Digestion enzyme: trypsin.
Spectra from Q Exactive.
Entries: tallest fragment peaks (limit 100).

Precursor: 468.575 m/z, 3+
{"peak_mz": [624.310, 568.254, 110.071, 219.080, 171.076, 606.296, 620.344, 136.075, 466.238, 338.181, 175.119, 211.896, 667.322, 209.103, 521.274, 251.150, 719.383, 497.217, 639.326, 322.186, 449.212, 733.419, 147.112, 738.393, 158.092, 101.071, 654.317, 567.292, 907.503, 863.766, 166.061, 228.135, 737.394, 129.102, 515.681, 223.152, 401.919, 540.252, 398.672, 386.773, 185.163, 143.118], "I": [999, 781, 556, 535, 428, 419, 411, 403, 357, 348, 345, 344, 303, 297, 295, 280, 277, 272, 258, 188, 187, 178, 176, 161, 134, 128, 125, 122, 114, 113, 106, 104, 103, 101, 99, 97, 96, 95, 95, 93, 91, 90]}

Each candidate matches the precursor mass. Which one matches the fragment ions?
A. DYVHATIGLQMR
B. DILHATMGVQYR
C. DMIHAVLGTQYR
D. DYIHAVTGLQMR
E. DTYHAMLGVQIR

C, that is, DMIHAVLGTQYR.

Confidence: 0.99
Fragment assignments:
| m/z | ion |
|---|---|
| 624.310 | y_5+ |
| 568.254 | b_5+ |
| 110.071 | imm(H) |
| 219.080 | a_2+ |
| 606.296 | y_5-H2O+ |
| 136.075 | imm(Y) |
| 466.238 | y_3+ |
| 338.181 | y_2+ |
| 175.119 | y_1+ |
| 667.322 | b_6+ |
| 209.103 | int(HA) |
| 251.150 | int(IH) |
| 719.383 | y_6-H2O+ |
| 497.217 | b_4+ |
| 639.326 | a_6+ |
| 322.186 | int(IHA) |
| 449.212 | y_3-NH3+ |
| 158.092 | y_1-NH3+ |
| 101.071 | imm(Q) |
| 567.292 | y_4+ |
| 907.503 | y_8+ |
| 737.394 | y_6+ |